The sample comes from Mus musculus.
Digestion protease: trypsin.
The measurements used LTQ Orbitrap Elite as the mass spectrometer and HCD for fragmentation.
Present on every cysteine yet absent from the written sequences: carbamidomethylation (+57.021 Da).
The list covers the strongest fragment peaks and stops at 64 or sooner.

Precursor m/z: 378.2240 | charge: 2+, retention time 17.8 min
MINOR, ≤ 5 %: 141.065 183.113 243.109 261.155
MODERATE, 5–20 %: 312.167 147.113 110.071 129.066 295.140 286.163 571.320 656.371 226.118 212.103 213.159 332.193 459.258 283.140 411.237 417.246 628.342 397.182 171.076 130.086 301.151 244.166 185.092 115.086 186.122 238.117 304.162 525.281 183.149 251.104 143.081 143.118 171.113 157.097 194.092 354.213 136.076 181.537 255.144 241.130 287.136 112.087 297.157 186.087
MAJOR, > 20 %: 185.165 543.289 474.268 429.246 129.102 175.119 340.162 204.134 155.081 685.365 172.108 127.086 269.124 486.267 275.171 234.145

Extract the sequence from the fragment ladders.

For precursor m/z 378.2240 and charge 2+: neutral mass 754.433 Da.

y series, C-terminal end first, starting from the mass of water plus a proton (19.018):
y1 147.113: +128.095 = K
y2 275.171: +128.058 = Q
y4 486.267: +211.096 = perhaps N + P (order unknown)
y5 543.289: +57.022 = G
y6 656.371: +113.082 = L/I
Between the last y ion and the whole peptide (MH+): 99.07 = V

These steps get as far as VLG[211.096]QK, leaving the gaps open. Leu and Ile weigh the same, so both are written L.

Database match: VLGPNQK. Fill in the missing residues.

- PN: calculated 211.096, observed 211.096
Its calculated mass is 754.434 Da, and the precursor gives 754.433.

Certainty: probable
Annotation: 147.113 is y1 | 275.171 is y2 | 486.267 is y4 | 543.289 is y5 | 656.371 is y6 | 213.159 is b2 | 129.102 is y1-H2O | 130.086 is y1-NH3 | 185.165 is a2 | 269.124 is GPN internal | 340.162 is PNQ internal | 397.182 is GPNQ internal